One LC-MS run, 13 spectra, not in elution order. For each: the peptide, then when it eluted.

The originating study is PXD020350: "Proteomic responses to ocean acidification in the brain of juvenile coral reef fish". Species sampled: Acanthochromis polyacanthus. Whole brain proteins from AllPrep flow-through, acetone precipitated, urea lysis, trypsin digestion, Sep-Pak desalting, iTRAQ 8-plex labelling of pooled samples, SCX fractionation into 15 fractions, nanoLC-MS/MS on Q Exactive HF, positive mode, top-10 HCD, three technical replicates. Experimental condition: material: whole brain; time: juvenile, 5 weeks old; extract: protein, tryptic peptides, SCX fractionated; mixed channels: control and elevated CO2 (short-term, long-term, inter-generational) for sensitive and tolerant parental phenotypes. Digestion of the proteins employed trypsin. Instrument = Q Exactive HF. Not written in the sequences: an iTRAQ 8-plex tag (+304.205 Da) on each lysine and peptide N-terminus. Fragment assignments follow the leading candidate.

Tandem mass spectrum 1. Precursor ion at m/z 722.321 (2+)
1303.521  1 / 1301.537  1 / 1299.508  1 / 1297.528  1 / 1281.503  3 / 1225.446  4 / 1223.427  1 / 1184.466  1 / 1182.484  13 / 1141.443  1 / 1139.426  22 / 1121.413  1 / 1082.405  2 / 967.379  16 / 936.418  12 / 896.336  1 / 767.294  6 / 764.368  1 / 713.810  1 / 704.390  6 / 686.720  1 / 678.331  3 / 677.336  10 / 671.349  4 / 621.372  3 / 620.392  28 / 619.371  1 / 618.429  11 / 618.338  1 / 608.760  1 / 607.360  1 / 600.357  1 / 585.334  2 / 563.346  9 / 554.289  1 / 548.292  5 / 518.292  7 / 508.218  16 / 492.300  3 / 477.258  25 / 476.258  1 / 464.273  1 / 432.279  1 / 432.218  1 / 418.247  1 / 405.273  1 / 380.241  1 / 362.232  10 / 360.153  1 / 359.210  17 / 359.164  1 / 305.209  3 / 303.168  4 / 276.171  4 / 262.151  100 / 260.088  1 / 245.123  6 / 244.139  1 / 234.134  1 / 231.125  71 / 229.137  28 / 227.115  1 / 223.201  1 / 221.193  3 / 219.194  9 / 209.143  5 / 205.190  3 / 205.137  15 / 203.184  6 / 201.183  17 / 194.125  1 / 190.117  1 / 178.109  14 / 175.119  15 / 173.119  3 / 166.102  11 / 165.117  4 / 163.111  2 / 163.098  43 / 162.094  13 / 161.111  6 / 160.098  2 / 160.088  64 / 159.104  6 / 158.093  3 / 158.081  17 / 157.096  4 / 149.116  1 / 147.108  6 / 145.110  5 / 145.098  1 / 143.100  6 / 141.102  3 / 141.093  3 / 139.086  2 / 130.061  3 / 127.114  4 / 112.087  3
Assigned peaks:
m/z 175.12: y1
m/z 262.15: y2
m/z 508.22: y4
m/z 767.29: y7
m/z 896.34: y8
m/z 967.38: y9
m/z 1082.41: y10
m/z 362.23: b1
m/z 477.26: b2
m/z 548.29: b3
m/z 677.34: b4
m/z 764.37: b5
m/z 936.42: b7
m/z 1182.48: b9
m/z 158.09: y1-NH3
m/z 244.14: y2-H2O
m/z 245.12: y2-NH3
m/z 359.16: y3-H2O
m/z 360.15: y3-NH3
m/z 713.81: precursor-NH3++
m/z 260.09: int(SGD)
m/z 112.09: immonium R-NH3
m/z 305.21: whole tag
Top candidate: GDAESGDMDSR 0.99
RT: 8.5 min

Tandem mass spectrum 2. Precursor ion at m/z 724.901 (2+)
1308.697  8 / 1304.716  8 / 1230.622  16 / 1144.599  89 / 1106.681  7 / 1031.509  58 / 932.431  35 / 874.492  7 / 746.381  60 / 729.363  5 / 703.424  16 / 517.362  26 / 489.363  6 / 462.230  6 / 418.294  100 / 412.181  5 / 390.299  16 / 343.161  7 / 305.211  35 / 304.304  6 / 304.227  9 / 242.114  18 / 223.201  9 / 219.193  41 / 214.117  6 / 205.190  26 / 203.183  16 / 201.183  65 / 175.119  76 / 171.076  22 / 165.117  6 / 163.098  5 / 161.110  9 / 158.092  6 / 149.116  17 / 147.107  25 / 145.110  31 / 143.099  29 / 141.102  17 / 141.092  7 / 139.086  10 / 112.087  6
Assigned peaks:
m/z 175.12: y1
m/z 462.23: y4
m/z 746.38: y7
m/z 932.43: y9
m/z 1031.51: y10
m/z 418.29: b1
m/z 517.36: b2
m/z 703.42: b4
m/z 874.49: b6
m/z 158.09: y1-NH3
m/z 729.36: y7-NH3
m/z 390.30: a1
m/z 489.36: a2
m/z 343.16: int(VADG)
m/z 112.09: immonium R-NH3
m/z 305.21: whole tag
Top candidate: LVADGNISAER 0.99
RT: 19.4 min

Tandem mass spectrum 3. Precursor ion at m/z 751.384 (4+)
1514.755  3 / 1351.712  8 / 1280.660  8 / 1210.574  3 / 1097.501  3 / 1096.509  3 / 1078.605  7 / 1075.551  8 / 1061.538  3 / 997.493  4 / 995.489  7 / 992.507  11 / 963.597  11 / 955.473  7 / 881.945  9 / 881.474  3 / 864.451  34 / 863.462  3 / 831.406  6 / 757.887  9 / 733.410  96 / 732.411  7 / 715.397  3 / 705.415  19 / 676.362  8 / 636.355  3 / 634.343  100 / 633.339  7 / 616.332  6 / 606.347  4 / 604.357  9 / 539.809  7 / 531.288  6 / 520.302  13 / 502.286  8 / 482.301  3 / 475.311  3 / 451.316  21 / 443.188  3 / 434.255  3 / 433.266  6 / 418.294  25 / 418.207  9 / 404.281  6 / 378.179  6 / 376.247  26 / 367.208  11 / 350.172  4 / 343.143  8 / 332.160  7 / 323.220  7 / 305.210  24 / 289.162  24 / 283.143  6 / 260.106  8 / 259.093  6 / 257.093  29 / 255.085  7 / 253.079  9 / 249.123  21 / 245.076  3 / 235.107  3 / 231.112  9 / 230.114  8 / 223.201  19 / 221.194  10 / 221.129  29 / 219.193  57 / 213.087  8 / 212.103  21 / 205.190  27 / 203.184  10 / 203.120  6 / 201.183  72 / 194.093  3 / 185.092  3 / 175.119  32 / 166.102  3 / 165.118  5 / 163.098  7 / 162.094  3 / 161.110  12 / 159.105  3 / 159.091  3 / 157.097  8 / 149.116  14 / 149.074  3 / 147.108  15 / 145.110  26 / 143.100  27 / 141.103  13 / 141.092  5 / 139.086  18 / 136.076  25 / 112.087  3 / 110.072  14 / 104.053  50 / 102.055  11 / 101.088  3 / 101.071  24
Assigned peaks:
m/z 175.12: y1
m/z 289.16: y2
m/z 418.21: y3
m/z 531.29: y4
m/z 963.60: y5
m/z 482.30: y5++
m/z 1078.61: y6
m/z 539.81: y6++
m/z 1280.66: y8
m/z 1351.71: y9
m/z 676.36: y9++
m/z 1514.76: y10
m/z 757.89: y10++
m/z 881.95: y12++
m/z 955.47: y13++
m/z 376.25: b1
m/z 433.27: b2
m/z 520.30: b3
m/z 634.34: b4
m/z 733.41: b5
m/z 864.45: b6
m/z 992.51: b7
m/z 997.49: y14-NH3++
m/z 1061.54: y15-NH3++
m/z 502.29: b3-H2O
m/z 616.33: b4-H2O
m/z 715.40: b5-H2O
m/z 1075.55: b8-H2O
m/z 606.35: a4
m/z 705.42: a5
m/z 212.10: int(QT-H2O)
m/z 221.13: int(TF-CO)
m/z 230.11: int(QT)
m/z 231.11: int(TF-H2O)
m/z 235.11: int(YA)
m/z 249.12: int(TF)
m/z 260.11: int(MQ)
m/z 332.16: int(TFT-H2O)
m/z 350.17: int(TFT)
m/z 101.07: immonium Q
m/z 102.06: immonium E
m/z 104.05: immonium M
m/z 112.09: immonium R-NH3
m/z 136.08: immonium Y
m/z 305.21: whole tag
Top candidate: AGSNVMQTFTFYASDDKLENR 0.99
RT: 30.9 min

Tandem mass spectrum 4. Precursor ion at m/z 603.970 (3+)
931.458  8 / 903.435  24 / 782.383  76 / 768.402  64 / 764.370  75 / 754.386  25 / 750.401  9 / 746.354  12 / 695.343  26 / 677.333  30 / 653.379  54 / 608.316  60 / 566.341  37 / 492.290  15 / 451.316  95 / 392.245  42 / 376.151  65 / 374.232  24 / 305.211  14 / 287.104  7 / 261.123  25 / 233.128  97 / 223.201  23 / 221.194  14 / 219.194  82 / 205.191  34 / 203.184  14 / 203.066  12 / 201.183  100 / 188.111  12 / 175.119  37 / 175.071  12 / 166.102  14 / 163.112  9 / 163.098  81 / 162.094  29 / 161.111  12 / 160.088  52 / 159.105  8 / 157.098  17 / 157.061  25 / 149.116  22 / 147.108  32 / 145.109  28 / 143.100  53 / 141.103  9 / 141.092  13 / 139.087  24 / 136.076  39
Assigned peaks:
m/z 451.32: y1
m/z 566.34: y2
m/z 653.38: y3
m/z 768.40: y4
m/z 931.46: y5
m/z 392.25: b1
m/z 608.32: b3
m/z 695.34: b4
m/z 782.38: b5
m/z 750.40: y4-H2O
m/z 677.33: b4-H2O
m/z 764.37: b5-H2O
m/z 754.39: a5
m/z 376.15: int(PYD)
m/z 136.08: immonium Y
m/z 305.21: whole tag
Top candidate: STDSSPYDSDK 0.99
RT: 12.6 min

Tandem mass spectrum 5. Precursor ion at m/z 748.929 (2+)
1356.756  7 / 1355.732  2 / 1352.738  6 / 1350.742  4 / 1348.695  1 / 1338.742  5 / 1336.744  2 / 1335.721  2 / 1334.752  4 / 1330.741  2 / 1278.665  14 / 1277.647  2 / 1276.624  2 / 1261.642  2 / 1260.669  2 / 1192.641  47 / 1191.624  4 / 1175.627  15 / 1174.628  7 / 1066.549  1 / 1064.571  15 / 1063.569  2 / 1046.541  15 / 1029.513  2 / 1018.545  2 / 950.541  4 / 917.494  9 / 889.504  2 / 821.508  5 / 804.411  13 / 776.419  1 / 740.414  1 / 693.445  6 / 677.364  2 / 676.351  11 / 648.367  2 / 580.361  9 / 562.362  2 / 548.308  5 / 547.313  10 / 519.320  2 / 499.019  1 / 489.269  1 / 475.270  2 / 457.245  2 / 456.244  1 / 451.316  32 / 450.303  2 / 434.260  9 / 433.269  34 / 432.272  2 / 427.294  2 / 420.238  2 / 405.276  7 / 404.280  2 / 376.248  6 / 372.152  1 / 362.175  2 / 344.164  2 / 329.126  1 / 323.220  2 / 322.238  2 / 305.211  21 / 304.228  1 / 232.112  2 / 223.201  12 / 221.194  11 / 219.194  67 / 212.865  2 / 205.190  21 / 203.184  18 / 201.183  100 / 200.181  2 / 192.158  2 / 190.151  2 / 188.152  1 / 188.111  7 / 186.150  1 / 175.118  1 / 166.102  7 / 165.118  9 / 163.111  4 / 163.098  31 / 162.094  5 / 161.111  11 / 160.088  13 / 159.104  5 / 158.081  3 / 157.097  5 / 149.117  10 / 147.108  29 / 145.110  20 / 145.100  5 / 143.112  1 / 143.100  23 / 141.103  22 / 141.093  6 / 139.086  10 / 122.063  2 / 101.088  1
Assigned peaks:
m/z 451.32: y1
m/z 580.36: y2
m/z 693.45: y3
m/z 821.51: y4
m/z 950.54: y5
m/z 1064.57: y6
m/z 433.27: b1
m/z 547.31: b2
m/z 676.35: b3
m/z 804.41: b4
m/z 917.49: b5
m/z 1046.54: b6
m/z 1029.51: b6-NH3
m/z 405.28: a1
m/z 519.32: a2
m/z 648.37: a3
m/z 776.42: a4
m/z 889.50: a5
m/z 1018.55: a6
m/z 740.41: precursor-NH3++
m/z 372.15: int(NEQ)
m/z 305.21: whole tag
Top candidate: QNEQLEK 0.99
RT: 11.6 min

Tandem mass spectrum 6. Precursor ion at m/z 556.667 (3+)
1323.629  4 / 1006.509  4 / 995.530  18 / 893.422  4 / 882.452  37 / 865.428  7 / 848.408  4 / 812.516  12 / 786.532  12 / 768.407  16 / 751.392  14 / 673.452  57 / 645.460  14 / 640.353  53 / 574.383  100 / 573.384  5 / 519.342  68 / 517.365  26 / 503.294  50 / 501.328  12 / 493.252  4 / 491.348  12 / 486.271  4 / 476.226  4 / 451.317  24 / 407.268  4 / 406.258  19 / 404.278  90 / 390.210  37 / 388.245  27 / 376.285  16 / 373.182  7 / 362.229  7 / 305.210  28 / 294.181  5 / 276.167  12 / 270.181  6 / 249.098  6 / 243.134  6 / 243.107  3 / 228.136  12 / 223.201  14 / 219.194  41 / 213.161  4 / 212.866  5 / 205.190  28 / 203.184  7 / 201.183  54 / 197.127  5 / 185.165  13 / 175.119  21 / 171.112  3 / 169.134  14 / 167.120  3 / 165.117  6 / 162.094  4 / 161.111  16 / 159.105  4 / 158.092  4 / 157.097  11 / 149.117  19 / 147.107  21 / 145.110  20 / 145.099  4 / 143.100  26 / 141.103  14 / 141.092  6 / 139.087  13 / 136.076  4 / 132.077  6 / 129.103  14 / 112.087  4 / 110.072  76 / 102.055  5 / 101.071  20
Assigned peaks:
m/z 175.12: y1
m/z 276.17: y2
m/z 390.21: y3
m/z 503.29: y4
m/z 640.35: y5
m/z 768.41: y6
m/z 882.45: y7
m/z 995.53: y8
m/z 404.28: b1
m/z 517.37: b2
m/z 574.38: b3
m/z 673.45: b4
m/z 786.53: b5
m/z 158.09: y1-NH3
m/z 373.18: y3-NH3
m/z 486.27: y4-NH3
m/z 751.39: y6-NH3
m/z 865.43: y7-NH3
m/z 376.29: a1
m/z 645.46: a4
m/z 129.10: int(GV-CO)
m/z 157.10: int(GV)
m/z 171.11: int(LG)
m/z 185.17: int(VL-CO)
m/z 213.16: int(VL)
m/z 228.14: int(LN)
m/z 243.11: int(NQ)
m/z 270.18: int(LGV)
m/z 493.25: int(LNQH)
m/z 101.07: immonium Q
m/z 110.07: immonium H
m/z 112.09: immonium R-NH3
m/z 305.21: whole tag
Top candidate: VLGVLNQHLNTR 0.99
RT: 26.1 min

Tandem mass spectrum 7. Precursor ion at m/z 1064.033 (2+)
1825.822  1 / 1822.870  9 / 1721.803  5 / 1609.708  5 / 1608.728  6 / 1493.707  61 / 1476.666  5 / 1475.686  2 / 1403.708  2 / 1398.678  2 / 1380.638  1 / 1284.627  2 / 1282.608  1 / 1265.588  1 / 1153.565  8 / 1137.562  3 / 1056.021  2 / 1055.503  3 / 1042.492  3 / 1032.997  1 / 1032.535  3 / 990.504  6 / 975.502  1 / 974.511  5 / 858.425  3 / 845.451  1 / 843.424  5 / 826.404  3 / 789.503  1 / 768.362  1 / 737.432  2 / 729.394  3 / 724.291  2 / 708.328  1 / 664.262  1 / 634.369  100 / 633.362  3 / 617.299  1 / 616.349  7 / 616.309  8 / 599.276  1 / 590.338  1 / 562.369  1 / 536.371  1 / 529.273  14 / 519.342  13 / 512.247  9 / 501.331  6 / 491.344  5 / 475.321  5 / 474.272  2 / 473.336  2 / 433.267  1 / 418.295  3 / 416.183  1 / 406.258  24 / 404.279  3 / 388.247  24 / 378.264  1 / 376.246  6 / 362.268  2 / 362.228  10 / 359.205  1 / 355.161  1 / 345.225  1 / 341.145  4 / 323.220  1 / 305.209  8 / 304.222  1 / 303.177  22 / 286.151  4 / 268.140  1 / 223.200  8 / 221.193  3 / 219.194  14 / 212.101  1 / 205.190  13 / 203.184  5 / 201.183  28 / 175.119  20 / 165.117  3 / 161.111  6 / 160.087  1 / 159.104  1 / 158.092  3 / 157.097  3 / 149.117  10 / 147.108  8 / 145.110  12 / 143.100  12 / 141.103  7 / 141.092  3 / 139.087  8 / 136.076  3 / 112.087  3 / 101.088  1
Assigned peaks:
m/z 175.12: y1
m/z 303.18: y2
m/z 529.27: y4
m/z 616.31: y5
m/z 729.39: y6
m/z 843.42: y7
m/z 990.50: y8
m/z 1153.57: y9
m/z 1282.61: y10
m/z 1493.71: y12
m/z 1608.73: y13
m/z 1721.80: y14
m/z 406.26: b1
m/z 519.34: b2
m/z 634.37: b3
m/z 845.45: b5
m/z 974.51: b6
m/z 1137.56: b7
m/z 1284.63: b8
m/z 1398.68: b9
m/z 158.09: y1-NH3
m/z 286.15: y2-NH3
m/z 512.25: y4-NH3
m/z 599.28: y5-NH3
m/z 826.40: y7-NH3
m/z 1265.59: y10-NH3
m/z 1475.69: y12-H2O
m/z 1476.67: y12-NH3
m/z 501.33: b2-H2O
m/z 616.35: b3-H2O
m/z 378.26: a1
m/z 491.34: a2
m/z 1055.50: precursor-NH3++
m/z 212.10: int(PN)
m/z 341.15: int(PNE)
m/z 355.16: int(PEQ)
m/z 112.09: immonium R-NH3
m/z 136.08: immonium Y
Top candidate: TLDPNEYFNLSPEQR 0.99
RT: 32.1 min

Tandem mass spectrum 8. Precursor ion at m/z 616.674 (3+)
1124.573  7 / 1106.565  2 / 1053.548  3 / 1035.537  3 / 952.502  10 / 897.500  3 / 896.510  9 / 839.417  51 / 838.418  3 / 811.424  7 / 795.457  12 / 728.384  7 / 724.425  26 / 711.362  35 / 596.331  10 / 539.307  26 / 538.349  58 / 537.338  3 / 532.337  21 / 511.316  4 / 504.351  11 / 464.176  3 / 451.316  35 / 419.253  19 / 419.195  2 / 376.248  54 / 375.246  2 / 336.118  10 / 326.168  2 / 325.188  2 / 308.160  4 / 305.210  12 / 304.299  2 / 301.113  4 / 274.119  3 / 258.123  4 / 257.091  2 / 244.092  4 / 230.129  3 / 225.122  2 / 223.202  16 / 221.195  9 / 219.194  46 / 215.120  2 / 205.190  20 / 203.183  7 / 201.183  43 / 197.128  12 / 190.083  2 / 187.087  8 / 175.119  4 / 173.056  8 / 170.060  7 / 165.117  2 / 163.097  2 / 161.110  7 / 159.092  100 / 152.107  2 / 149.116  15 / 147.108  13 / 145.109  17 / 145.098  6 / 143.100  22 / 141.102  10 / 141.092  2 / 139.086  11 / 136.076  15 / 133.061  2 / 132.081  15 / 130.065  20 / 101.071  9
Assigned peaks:
m/z 451.32: y1
m/z 538.35: y2
m/z 724.43: y3
m/z 795.46: y4
m/z 896.51: y5
m/z 376.25: b1
m/z 539.31: b2
m/z 596.33: b3
m/z 711.36: b4
m/z 839.42: b5
m/z 952.50: b6
m/z 1053.55: b7
m/z 1124.57: b8
m/z 1035.54: b7-H2O
m/z 1106.57: b8-H2O
m/z 511.32: a2
m/z 811.42: a5
m/z 173.06: int(GD)
m/z 230.13: int(AW-CO)
m/z 244.09: int(DQ)
m/z 258.12: int(AW)
m/z 274.12: int(WS)
m/z 301.11: int(GDQ)
m/z 336.12: int(YGD)
m/z 464.18: int(YGDQ)
m/z 101.07: immonium Q
m/z 136.08: immonium Y
m/z 159.09: immonium W
m/z 305.21: whole tag
Top candidate: AYGDQLTAWSK 0.99
RT: 25.0 min

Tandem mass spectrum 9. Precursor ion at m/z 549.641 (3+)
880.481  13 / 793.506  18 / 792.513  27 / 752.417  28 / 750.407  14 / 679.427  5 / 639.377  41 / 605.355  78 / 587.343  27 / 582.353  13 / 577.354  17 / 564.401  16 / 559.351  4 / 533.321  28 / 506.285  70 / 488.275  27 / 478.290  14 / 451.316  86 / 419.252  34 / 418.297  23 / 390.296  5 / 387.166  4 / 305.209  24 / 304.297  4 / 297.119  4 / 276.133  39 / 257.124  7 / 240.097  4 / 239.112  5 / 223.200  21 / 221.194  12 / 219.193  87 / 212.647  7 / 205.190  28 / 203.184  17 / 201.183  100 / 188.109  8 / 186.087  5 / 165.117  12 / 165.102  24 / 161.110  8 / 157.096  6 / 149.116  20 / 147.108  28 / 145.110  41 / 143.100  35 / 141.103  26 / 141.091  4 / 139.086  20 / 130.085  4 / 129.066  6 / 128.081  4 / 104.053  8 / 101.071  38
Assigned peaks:
m/z 451.32: y1
m/z 582.35: y2
m/z 639.38: y3
m/z 419.25: b1
m/z 506.29: b2
m/z 605.36: b3
m/z 752.42: b4
m/z 880.48: b5
m/z 750.41: y4-NH3
m/z 488.28: b2-H2O
m/z 587.34: b3-H2O
m/z 478.29: a2
m/z 577.35: a3
m/z 101.07: immonium Q
m/z 104.05: immonium M
m/z 305.21: whole tag
Top candidate: NSVFQQGMK 0.99
RT: 18.6 min

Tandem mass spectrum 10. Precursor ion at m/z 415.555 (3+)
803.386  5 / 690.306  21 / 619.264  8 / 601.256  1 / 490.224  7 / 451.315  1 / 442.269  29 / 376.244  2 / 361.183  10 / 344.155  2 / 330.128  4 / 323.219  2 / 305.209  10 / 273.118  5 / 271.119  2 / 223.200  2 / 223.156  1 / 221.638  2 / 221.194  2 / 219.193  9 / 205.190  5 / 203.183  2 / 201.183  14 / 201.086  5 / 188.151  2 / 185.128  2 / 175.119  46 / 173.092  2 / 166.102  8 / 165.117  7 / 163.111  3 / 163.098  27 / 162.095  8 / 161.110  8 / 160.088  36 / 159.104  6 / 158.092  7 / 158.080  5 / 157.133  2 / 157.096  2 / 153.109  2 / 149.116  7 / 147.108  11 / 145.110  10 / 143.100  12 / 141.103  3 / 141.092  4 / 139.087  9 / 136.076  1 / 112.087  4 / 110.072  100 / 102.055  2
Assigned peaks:
m/z 175.12: y1
m/z 361.18: y3
m/z 490.22: y4
m/z 619.26: y5
m/z 690.31: y6
m/z 803.39: y7
m/z 442.27: b1
m/z 221.64: b1++
m/z 158.09: y1-NH3
m/z 273.12: y2-NH3
m/z 344.16: y3-NH3
m/z 601.26: y5-H2O
m/z 157.13: int(IA-CO)
m/z 173.09: int(AE-CO)
m/z 185.13: int(IA)
m/z 201.09: int(AE)
m/z 330.13: int(AEE)
m/z 102.06: immonium E
m/z 110.07: immonium H
m/z 112.09: immonium R-NH3
m/z 305.21: whole tag
Top candidate: HIAEEADR 0.99
RT: 7.0 min

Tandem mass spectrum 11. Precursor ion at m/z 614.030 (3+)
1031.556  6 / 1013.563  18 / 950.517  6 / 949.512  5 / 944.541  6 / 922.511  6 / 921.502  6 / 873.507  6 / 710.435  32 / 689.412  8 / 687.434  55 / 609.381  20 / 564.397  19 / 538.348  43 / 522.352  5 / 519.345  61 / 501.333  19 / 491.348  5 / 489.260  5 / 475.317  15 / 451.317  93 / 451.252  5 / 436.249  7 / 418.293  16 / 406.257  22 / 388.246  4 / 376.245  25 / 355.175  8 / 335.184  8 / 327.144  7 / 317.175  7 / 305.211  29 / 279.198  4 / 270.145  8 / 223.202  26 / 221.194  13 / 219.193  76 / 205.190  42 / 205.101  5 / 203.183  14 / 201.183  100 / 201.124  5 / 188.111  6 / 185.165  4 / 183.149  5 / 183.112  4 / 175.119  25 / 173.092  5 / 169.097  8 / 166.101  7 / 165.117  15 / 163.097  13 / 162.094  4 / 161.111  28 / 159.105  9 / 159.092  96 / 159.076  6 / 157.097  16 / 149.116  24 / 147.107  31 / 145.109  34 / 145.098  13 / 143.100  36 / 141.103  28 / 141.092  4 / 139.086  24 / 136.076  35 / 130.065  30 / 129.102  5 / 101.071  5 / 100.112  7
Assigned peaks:
m/z 451.32: y1
m/z 538.35: y2
m/z 609.38: y3
m/z 710.44: y4
m/z 406.26: b1
m/z 519.35: b2
m/z 687.43: b4
m/z 873.51: b5
m/z 944.54: b6
m/z 501.33: b2-H2O
m/z 1013.56: b7-H2O
m/z 491.35: a2
m/z 355.18: int(PAW)
m/z 159.09: immonium W
m/z 305.21: whole tag
Top candidate: TIPAWASVTASK 0.99
RT: 27.3 min

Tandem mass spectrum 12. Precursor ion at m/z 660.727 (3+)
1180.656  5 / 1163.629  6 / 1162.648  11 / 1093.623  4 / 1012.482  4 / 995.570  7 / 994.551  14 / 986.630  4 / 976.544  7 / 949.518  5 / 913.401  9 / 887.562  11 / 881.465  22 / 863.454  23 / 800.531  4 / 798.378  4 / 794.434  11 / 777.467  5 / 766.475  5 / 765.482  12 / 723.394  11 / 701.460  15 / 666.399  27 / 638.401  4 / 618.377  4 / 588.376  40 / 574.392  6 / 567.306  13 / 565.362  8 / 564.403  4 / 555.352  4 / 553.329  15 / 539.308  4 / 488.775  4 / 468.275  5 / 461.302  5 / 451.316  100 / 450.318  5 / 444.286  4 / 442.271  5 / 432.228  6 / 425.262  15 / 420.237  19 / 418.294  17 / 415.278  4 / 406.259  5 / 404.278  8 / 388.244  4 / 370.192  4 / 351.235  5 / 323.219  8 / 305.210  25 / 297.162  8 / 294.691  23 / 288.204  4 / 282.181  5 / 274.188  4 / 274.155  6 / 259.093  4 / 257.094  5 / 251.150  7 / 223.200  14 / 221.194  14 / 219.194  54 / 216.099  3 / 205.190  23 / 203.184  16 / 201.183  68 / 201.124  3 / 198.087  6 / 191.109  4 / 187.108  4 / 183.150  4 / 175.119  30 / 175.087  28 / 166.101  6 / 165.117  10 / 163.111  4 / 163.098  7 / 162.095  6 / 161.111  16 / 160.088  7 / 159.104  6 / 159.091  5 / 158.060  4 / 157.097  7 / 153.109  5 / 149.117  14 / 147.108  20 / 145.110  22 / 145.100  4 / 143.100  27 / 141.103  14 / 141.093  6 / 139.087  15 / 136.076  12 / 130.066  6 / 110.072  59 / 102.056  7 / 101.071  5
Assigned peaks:
m/z 451.32: y1
m/z 588.38: y2
m/z 294.69: y2++
m/z 701.46: y3
m/z 351.24: y3++
m/z 800.53: y4
m/z 887.56: y5
m/z 444.29: y5++
m/z 986.63: y6
m/z 420.24: b1
m/z 567.31: b2
m/z 723.39: b4
m/z 794.43: b5
m/z 881.47: b6
m/z 994.55: b7
m/z 1093.62: b8
m/z 1180.66: b9
m/z 863.45: b6-H2O
m/z 976.54: b7-H2O
m/z 1162.65: b9-H2O
m/z 539.31: a2
m/z 198.09: int(GAS-H2O)
m/z 216.10: int(GAS)
m/z 110.07: immonium H
m/z 305.21: whole tag
Top candidate: DFVGASLVSVLHK 0.99
RT: 31.1 min

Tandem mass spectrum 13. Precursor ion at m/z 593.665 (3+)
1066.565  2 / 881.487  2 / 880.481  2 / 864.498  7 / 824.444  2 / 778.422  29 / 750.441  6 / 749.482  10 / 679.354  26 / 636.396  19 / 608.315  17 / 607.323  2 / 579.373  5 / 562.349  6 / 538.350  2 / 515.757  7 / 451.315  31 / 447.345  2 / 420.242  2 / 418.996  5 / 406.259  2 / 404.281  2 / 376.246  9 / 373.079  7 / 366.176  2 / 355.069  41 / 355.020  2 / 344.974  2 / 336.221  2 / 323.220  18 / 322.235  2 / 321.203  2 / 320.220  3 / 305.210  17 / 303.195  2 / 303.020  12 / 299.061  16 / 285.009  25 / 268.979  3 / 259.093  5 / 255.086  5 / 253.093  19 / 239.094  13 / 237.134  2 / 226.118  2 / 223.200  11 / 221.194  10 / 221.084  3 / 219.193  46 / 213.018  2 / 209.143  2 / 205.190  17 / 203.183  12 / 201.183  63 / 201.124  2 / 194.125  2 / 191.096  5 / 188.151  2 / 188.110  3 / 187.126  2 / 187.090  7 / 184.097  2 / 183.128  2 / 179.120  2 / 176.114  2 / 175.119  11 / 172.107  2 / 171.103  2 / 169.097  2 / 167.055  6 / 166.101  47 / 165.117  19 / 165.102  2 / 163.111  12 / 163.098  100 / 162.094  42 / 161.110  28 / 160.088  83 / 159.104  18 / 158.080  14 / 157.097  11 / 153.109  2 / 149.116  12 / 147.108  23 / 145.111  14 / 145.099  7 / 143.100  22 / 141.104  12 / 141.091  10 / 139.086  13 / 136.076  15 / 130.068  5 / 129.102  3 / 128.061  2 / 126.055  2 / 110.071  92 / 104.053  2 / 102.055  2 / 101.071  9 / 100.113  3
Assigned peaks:
m/z 451.32: y1
m/z 579.37: y2
m/z 636.40: y3
m/z 749.48: y4
m/z 864.50: y5
m/z 406.26: b1
m/z 608.32: b3
m/z 679.35: b4
m/z 778.42: b5
m/z 515.76: b7++
m/z 562.35: y2-NH3
m/z 366.18: int(HDI)
m/z 101.07: immonium Q
m/z 110.07: immonium H
m/z 305.21: whole tag
Top candidate: TSDAVHDIGQK 0.99
RT: 14.3 min